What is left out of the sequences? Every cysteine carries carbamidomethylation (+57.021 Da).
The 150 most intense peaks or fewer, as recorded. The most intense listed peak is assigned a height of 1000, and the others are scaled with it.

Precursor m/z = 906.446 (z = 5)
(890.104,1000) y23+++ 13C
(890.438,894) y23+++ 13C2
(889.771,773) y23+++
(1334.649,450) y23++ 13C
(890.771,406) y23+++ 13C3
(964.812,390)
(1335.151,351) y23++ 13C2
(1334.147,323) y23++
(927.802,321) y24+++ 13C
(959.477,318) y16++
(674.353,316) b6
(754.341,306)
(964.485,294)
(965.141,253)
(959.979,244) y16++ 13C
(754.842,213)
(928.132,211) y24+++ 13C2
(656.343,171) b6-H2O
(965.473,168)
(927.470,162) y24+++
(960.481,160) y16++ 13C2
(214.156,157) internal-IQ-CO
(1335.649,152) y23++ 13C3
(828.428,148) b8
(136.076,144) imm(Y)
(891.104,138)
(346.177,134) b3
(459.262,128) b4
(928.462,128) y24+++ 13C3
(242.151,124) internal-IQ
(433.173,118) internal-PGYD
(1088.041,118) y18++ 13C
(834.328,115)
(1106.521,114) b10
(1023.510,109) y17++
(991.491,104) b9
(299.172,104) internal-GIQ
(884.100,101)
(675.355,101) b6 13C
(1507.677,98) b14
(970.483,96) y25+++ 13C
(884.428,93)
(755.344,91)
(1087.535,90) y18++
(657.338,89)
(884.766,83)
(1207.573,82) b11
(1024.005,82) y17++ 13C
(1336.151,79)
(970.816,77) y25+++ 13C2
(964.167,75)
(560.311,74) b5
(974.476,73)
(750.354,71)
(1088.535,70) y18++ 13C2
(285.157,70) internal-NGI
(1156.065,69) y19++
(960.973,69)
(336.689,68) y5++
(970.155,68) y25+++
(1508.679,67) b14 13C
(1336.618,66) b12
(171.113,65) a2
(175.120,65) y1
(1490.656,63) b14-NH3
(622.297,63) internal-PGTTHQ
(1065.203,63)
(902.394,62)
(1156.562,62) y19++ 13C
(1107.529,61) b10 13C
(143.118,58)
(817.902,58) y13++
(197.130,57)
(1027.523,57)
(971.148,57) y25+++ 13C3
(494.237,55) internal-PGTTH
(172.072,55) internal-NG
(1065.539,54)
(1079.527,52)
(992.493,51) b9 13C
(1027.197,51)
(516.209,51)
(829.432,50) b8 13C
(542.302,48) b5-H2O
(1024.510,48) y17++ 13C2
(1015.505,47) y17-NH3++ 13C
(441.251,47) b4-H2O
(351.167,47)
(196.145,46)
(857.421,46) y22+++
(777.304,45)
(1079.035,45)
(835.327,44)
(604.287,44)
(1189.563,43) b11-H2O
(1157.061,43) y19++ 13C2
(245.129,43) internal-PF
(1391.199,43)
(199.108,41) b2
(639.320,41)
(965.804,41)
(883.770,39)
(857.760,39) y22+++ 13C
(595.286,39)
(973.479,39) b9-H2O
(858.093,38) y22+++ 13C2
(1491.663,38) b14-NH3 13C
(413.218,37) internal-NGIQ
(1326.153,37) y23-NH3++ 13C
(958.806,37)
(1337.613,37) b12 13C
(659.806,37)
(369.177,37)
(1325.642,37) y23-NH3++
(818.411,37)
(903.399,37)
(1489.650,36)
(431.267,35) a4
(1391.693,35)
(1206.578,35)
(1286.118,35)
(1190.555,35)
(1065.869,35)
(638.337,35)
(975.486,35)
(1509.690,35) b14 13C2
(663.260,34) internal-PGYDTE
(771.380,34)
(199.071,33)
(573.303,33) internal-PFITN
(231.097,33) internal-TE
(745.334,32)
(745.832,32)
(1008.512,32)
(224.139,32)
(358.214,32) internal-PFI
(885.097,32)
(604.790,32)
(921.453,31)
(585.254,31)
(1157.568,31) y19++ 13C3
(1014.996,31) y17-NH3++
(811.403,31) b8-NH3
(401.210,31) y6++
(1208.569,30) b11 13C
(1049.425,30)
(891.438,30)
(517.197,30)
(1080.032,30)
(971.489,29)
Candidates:
#1 TPFITNPGYDTENGIQLPGTTHQQPSVGQQMIFEEHGFRR, moderate, 65%
#2 PTFITNPGYDTENGIQLPGTTHQQPSVGQQMIFEEHGFRR, very low, 35%
These differ by one swap of neighbours.
Observed mass: 4527.194 Da

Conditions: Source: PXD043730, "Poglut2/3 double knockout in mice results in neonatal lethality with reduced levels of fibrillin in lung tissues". Source organism: Mus musculus. The proteins underwent trypsin digestion. Acquisition: HCD on Q Exactive.